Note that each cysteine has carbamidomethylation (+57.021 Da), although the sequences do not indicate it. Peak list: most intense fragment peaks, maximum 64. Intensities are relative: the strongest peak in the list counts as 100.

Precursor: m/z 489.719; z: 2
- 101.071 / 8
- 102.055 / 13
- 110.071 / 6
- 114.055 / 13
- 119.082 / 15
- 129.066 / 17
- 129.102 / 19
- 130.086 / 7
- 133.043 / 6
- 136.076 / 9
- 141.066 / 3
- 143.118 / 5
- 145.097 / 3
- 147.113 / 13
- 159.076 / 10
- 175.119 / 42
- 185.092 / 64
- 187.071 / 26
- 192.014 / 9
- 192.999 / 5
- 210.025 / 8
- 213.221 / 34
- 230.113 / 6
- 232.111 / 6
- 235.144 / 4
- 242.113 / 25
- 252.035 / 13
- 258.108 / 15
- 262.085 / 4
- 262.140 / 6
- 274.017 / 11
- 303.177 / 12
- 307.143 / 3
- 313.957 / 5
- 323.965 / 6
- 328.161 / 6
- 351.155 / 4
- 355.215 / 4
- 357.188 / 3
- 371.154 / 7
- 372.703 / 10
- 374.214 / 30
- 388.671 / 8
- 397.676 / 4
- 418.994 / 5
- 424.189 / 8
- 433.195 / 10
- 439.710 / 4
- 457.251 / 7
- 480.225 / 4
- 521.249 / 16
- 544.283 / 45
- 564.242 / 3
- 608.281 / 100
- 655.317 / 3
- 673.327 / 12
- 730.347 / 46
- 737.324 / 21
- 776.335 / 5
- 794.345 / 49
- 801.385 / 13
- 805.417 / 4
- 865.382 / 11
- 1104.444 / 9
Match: (+42.01)-AAGESM(+15.99)AQR (99%)
Molecular formula: C37H63N13O16S | Monoisotopic mass: 977.4236 Da | Share of listed intensity explained: 71% | Backbone bonds with an ion: 8 of 8 | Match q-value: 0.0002 | Precursor neutral mass: 977.423 Da | Residues the ladder does not order: none
What each peak is:
m/z 101.071: immonium Q
m/z 102.055: immonium E
m/z 114.055: b1
m/z 129.066: internal-AG
m/z 159.076: internal-GE-CO
m/z 175.119: y1
m/z 185.092: b2
m/z 187.071: internal-GE
m/z 242.113: b3
m/z 258.108: internal-AGE
m/z 303.177: y2
m/z 357.188: y3-NH3
m/z 371.154: b4
m/z 374.214: y3
m/z 388.671: y7-H2O++
m/z 397.676: y7++
m/z 424.189: y8-H2O++
m/z 433.195: y8++
m/z 457.251: y4-CH4SO
m/z 521.249: y4
m/z 544.283: y5-CH4SO
m/z 608.281: y5
m/z 673.327: y6-CH4SO
m/z 730.347: y7-CH4SO
m/z 737.324: y6
m/z 776.335: y7-H2O
m/z 794.345: y7
m/z 801.385: y8-CH4SO
m/z 865.382: y8

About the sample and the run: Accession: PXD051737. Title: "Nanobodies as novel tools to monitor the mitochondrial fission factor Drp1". The origin of the sample is Homo sapiens. Conditions of this sample: strain: U2OS; material: cell lysate pull-down (bound fraction); extract: nanotrap immunoprecipitation. Digest: trypsin. Instrument used: Q Exactive HF. These are deconvoluted peaks, so an ion of higher charge, the precursor included, can appear at its 1+ m/z.